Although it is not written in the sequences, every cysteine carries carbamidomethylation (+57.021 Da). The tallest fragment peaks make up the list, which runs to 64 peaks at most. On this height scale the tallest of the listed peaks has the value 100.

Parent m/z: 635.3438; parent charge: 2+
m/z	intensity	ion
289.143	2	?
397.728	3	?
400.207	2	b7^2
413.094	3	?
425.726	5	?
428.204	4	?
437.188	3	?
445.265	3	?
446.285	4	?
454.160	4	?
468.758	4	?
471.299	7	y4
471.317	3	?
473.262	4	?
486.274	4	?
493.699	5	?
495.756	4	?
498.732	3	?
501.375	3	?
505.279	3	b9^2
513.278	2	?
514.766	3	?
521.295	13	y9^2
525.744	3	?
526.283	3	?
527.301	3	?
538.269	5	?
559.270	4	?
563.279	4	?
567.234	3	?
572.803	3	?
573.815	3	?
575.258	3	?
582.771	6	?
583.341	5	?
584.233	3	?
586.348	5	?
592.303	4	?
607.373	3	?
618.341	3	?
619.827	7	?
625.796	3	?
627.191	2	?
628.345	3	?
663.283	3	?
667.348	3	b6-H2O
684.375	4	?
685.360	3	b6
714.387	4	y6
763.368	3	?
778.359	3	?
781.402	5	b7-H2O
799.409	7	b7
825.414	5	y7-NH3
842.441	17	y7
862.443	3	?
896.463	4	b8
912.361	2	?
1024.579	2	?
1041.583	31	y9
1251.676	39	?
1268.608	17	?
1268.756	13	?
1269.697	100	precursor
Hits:
#1 EVAKQENPLNK	confident, 99%
Formula: C54H92N16O19
Theoretical neutral mass: 1268.6725 Da
Backbone bonds with an ion: 7 of 10
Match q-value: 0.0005
Order not shown by the fragments: E1-V2, A3-K4, N10-K11

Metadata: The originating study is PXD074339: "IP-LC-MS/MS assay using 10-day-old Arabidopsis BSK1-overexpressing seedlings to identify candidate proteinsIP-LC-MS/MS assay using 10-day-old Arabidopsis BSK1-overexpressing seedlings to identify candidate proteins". The biological source of the sample is Arabidopsis thaliana. Recorded for this sample: material: seedlings; time: 10 days; extract: anti-GFP immunoprecipitation. Protein digestion was performed with trypsin. Spectra were recorded on timsTOF Pro using CID fragmentation.